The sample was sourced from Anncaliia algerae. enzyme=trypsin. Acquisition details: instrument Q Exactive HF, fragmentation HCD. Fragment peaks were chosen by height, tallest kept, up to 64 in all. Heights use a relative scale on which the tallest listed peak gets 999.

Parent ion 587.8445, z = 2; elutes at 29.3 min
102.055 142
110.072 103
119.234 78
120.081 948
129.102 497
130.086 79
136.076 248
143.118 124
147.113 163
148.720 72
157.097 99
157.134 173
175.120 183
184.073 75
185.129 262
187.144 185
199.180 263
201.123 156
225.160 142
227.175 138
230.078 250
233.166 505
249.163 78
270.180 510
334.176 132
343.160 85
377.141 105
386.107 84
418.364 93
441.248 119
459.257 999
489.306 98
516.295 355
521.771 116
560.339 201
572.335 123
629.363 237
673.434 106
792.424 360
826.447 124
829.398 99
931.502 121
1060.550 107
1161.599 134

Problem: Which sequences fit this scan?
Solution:
1. GVILYGLPGTGK (prob. 99%)

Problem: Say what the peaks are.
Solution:
a2: 129.102
y1-NH3: 130.086
imm Y: 136.076
y1: 147.113
b2: 157.097
b3: 270.180
internal LYG: 334.176
y5-H2O: 441.248
y5: 459.257
internal VILY: 489.306
y6: 572.335
y7: 629.363
y8: 792.424

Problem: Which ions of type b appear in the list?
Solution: b2 and b3.

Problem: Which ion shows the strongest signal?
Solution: m/z 459.257 is assigned as y5, that is, the last 5 residues (PGTGK), charge 1+.

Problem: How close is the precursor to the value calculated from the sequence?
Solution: That is an error of -1.1 ppm, since the calculated m/z is 587.8452.

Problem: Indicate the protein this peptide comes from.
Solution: AAA+ ATPase domain-containing protein (H312_00423, A0A059F5C6), residues 202 to 213.